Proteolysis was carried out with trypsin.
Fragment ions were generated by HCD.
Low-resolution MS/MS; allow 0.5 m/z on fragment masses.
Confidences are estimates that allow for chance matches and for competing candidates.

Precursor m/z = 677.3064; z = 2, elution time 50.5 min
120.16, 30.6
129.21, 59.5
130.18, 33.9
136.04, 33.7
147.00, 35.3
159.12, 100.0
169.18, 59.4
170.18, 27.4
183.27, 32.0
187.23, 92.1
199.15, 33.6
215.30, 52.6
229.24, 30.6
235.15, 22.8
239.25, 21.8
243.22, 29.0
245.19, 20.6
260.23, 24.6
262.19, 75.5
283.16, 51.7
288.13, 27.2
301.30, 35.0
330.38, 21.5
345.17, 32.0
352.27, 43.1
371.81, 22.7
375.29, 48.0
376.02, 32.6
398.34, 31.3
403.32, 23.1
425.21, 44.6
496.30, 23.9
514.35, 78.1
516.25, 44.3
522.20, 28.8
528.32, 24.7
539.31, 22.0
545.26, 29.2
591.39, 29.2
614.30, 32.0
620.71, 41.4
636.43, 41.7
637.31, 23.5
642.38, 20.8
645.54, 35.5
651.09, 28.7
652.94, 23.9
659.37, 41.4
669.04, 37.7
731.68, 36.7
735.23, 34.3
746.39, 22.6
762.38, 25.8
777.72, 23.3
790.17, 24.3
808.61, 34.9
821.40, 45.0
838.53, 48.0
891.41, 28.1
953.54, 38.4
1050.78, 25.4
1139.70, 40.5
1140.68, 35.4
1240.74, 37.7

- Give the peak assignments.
  - 147.00: y_1
- 262.19: y_2
- 425.21: y_3
- 539.31: y_4
- 838.53: y_7
- 953.54: y_8
- 1139.70: y_9
- 1240.74: y_10
- 215.30: b_2
- 516.25: b_4
- 129.21: y_1-H2O
- 245.19: y_2-NH3
- 522.20: y_4-NH3
- 187.23: a_2
- 136.04: imm(Y)
- 159.12: imm(W)
- 1140.68: y_9 13C

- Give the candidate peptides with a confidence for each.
  1. LTWDGNQNYDK: near certain

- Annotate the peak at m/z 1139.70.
  The signal at m/z 1139.70 corresponds to y_9, namely the last 9 residues (WDGNQNYDK), charge 1+.

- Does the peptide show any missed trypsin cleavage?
  Missed cleavages: none.

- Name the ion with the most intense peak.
  m/z: 159.12 | Ion: imm(W) | Description: the immonium ion of tryptophan

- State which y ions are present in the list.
  y1, y2, y3, y4, y7, y8, y9 and y10.